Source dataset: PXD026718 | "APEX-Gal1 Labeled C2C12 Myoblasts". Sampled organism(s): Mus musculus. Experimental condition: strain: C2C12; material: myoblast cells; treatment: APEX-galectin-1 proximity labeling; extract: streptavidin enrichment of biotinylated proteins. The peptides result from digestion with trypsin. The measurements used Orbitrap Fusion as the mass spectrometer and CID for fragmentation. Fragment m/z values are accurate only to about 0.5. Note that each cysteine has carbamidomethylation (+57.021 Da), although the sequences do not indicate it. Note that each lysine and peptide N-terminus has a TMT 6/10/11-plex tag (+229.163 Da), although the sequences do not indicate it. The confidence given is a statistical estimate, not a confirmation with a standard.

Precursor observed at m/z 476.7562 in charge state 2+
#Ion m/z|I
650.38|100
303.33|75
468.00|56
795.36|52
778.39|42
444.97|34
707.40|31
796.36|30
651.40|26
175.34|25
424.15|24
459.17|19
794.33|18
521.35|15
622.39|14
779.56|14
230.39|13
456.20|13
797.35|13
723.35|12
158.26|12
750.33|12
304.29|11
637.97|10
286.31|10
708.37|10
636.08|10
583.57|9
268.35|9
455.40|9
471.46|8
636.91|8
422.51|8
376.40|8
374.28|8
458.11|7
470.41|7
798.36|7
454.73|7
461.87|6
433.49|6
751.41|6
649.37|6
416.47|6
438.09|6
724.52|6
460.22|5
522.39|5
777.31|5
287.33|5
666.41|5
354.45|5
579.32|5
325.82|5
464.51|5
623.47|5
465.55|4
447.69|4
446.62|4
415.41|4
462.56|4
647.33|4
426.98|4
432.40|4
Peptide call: GSFEGAR 0.95
Mods: only the fixed ones
Error: +0.2 ppm
Matched intensity: 45%
Cleavages seen: 6 of 6
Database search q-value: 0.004
Protein: C-type mannose receptor 2 (Mrc2, Q64449)
Location: 1444-1450
Protein's organism: Mus musculus
Precursor neutral mass: 951.498 Da
Order not shown by the fragments: none
Annotation: 303.33 is y3; 374.28 is b2; 432.40 is y4; 468.00 is p-H2O²⁺; 521.35 is b3; 522.39 is b3+i; 579.32 is y5; 622.39 is a4; 649.37 is y6-NH3; 650.38 is b4; 651.40 is b4+i; 666.41 is y6; 707.40 is b5; 708.37 is b5+i; 778.39 is b6; 779.56 is b6+i